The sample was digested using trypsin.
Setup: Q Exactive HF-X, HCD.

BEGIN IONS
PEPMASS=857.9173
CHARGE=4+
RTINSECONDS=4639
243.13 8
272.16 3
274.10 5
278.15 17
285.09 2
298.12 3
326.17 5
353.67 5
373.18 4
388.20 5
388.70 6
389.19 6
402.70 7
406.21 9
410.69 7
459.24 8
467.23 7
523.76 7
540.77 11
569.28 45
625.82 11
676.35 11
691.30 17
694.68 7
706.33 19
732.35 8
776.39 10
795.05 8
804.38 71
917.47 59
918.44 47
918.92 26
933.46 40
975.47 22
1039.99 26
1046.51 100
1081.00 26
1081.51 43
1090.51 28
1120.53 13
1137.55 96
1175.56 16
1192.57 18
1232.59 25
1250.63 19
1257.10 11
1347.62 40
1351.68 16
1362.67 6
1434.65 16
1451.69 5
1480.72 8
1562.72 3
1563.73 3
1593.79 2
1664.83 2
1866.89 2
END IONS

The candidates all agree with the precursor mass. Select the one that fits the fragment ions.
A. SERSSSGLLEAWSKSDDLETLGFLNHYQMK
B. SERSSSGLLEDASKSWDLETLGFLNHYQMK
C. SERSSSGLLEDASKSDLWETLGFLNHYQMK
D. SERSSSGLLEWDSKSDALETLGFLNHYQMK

Option D: SERSSSGLLEWDSKSDALETLGFLNHYQMK. Matched b and y fragment ions: 25 for A, 26 for B, 25 for C and 29 for D.

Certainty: 99%
Fragment assignments: int(LE) 243.13, int(TLG) 272.16, int(SDA) 274.10, y2 278.15, y5²⁺ 353.67, b3 373.18, y3-H2O 388.20, b8²⁺ 402.70, y3 406.21, y6²⁺ 410.69, b9²⁺ 459.24, y7²⁺ 467.23, b10²⁺ 523.76, y8²⁺ 540.77, y4 569.28, y10²⁺ 625.82, y11²⁺ 676.35, b7 691.30, y18³⁺ 694.68, y5 706.33, y12-NH3²⁺ 732.35, a8 776.39, y20³⁺ 795.05, b8 804.38, b9 917.47, y7 933.46, b10 1046.51, b20-H2O²⁺ 1081.00, y19-NH3²⁺ 1090.51, y9-NH3 1120.53, y9 1137.55, b11 1232.59, y10 1250.63, b12 1347.62, y11 1351.68, b13 1434.65, y12 1480.72, y16 1866.89